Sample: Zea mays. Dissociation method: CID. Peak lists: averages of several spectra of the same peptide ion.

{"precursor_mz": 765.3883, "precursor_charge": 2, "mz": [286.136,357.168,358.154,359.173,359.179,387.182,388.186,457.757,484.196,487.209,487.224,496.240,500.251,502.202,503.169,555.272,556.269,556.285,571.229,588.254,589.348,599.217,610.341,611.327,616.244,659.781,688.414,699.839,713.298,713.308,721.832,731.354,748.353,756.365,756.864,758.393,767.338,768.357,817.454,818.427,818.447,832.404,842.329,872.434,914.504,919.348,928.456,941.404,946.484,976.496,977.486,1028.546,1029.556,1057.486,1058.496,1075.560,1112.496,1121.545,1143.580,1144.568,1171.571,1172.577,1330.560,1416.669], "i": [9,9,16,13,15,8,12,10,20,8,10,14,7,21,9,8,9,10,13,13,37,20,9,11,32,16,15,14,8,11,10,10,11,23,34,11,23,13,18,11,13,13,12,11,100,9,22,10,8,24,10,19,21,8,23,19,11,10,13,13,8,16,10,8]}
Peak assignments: 286.136 -> b3; 387.182 -> b4; 457.757 -> y8²⁺; 484.196 -> b5-H2O; 502.202 -> b5; 588.254 -> a6; 589.348 -> y5; 599.217 -> b6-NH3; 616.244 -> b6; 688.414 -> y6; 699.839 -> y13-H2O²⁺; 713.308 -> b7; 756.365 -> prec-H2O²⁺; 756.864 -> prec-NH3²⁺; 817.454 -> y7; 818.447 -> y7+i; 842.329 -> b8; 914.504 -> y8; 941.404 -> b9; 1028.546 -> y9; 1029.556 -> y9+i; 1143.580 -> y10; 1144.568 -> y10+i; 1416.669 -> y13
Best hit: LGDTDNPEVSELLK
Chance of being right: 99%
PTMs: none; Chemical formula: C65H108N16O26; Monoisotopic mass: 1528.7621 Da; Share of listed intensity explained: 50%; Stretches of unproven order: G2-D3, S10-K14